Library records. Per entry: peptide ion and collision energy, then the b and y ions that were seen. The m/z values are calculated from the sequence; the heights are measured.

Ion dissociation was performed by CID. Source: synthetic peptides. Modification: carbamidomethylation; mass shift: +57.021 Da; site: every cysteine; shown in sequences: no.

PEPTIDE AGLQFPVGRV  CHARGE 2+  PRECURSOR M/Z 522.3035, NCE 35
242.150, 31 (b3) | 264.169, 3 (y5++) | 274.187, 5 (y2) | 331.209, 33 (y3) | 337.703, 1 (y6++) |
370.208, 39 (b4) | 401.732, 23 (y7++) | 430.277, 6 (y4) | 458.274, 21 (y8++) | 463.764, 85 (b9++) |
486.785, 5 (y9++) | 517.277, 8 (b5) | 527.330, 61 (y5) | 614.330, 4 (b6) | 674.398, 100 (y6) |
713.398, 15 (b7) | 770.420, 3 (b8) | 802.457, 18 (y7)